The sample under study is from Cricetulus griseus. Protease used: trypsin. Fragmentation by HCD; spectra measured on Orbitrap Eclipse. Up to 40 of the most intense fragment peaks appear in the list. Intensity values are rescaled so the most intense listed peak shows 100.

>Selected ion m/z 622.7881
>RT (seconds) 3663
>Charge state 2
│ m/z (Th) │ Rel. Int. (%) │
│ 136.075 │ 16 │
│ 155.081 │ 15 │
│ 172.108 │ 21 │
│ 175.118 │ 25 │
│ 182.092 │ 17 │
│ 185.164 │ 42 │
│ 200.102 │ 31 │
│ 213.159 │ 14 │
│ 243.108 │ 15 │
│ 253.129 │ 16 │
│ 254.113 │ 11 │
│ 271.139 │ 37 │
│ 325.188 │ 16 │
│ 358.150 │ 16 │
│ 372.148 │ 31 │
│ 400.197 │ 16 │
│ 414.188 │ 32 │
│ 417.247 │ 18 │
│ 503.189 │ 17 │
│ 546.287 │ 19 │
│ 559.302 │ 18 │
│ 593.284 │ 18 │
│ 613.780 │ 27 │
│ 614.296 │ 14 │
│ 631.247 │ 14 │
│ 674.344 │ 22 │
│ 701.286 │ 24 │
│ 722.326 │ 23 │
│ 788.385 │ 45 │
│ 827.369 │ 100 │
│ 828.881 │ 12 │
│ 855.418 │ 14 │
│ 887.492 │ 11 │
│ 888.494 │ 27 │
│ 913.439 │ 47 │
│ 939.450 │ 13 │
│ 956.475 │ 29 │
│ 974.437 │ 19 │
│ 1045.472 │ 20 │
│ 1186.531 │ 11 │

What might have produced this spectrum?
1. QAAFPVQMHES: very strong, 99%

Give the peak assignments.
372.148 [y(3)+ +HES]; 503.189 [y(4)+ +M]; 631.247 [y(5)+ +Q]; 827.369 [y(7)+ +PV]; 414.188 [y(7)++]; 974.437 [y(8)+ +F]; 1045.472 [y(9)+ +A]; 200.102 [b(2)+ +QA]; 271.139 [b(3)+ +A]; 182.092 [b(2)-H2O+]; 253.129 [b(3)-H2O+]; 254.113 [b(3)-NH3+]; 400.197 [b(4)-H2O+]; 855.418 [b(8)-H2O+]; 172.108 [a(2)+]; 613.780 [precursor-H2O++]; 325.188 [int. PVQ]; 593.284 [int. PVQMH]; 722.326 [int. PVQMHE]

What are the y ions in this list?
y3, y4, y5, y7, y8 and y9.

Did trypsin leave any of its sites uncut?
Missed sites: 0.